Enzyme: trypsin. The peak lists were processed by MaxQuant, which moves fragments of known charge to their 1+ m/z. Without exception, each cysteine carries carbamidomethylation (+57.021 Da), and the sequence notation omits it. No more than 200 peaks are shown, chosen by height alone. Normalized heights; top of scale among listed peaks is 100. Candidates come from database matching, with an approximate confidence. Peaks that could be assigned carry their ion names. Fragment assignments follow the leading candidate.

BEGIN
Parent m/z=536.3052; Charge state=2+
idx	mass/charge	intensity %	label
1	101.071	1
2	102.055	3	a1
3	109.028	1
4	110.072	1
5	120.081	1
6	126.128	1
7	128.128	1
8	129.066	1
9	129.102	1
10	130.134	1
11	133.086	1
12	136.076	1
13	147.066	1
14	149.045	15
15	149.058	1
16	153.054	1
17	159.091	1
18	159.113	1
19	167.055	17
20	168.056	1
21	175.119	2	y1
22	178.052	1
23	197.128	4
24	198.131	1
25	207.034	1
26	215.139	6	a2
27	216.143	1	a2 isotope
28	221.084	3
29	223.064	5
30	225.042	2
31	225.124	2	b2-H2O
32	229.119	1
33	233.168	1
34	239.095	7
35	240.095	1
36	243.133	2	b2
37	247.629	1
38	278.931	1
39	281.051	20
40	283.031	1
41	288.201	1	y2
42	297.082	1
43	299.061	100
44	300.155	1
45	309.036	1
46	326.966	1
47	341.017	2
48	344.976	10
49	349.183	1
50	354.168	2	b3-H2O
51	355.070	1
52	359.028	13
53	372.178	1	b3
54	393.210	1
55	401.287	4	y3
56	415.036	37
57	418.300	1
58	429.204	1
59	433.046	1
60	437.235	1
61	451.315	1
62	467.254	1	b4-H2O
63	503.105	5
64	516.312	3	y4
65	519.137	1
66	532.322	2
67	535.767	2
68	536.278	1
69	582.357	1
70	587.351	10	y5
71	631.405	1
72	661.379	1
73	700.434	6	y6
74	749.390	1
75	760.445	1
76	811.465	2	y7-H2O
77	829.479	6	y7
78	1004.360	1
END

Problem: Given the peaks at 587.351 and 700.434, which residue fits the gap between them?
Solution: Between the peaks lies a gap of 113.083, matching leucine or isoleucine (L/I), for which the residue mass is 113.084.

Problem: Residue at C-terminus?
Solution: It is arginine (R).

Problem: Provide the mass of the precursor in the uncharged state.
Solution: A neutral mass of 1070.596 Da follows from (m/z − 1.00728) × 2.

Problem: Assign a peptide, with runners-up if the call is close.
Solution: ELEIADLLR
Match confidence: very strong